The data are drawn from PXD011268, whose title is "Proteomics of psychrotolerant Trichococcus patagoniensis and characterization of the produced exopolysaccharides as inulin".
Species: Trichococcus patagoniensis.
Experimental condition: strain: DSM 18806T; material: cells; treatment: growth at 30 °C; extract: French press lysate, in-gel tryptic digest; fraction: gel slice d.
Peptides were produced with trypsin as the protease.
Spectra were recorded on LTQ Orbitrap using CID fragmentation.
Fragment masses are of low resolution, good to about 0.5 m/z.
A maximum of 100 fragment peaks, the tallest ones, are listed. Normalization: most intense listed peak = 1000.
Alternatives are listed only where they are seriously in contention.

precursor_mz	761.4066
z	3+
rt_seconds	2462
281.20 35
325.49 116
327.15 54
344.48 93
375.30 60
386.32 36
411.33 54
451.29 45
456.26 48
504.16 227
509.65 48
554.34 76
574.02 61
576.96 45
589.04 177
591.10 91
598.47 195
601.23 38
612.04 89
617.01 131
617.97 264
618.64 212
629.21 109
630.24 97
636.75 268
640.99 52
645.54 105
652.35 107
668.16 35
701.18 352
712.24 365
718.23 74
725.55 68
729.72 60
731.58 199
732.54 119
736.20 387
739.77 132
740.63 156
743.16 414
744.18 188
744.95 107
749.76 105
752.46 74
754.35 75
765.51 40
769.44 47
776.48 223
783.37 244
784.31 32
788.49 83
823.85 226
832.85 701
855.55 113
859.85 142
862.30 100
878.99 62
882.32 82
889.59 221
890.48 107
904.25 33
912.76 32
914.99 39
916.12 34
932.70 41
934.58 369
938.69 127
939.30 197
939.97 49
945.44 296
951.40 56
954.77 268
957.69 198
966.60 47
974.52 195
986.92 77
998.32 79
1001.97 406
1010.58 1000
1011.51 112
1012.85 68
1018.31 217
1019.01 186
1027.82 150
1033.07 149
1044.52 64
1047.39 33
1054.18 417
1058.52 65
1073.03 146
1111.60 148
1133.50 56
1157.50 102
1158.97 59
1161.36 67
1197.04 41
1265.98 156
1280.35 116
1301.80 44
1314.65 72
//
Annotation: {"375.30": "y3 +LSR", "504.16": "y4 +E", "731.58": "y6 +IN", "974.52": "y8 +DQ", "652.35": "y11++ +ESL", "783.37": "b7", "598.47": "b11++", "712.24": "b13++ +LD", "776.48": "b14++ +Q", "832.85": "b15++ +I", "954.77": "b17++ +NE", "945.44": "b17-H2O++", "1001.97": "b18-H2O++", "732.54": "y6 isotope", "784.31": "b7 isotope"}
ID: EAALRLEPVESLDQINELSR
Probability correct: 0.99
Other possibilities: none
PTMs: none
Molecular formula: C97H164N28O35
Precursor mass error: +2.9 ppm
Bonds covered: 9 of 19
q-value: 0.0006
Taxon: Trichococcus patagoniensis
Precursor neutral mass: 2281.198 Da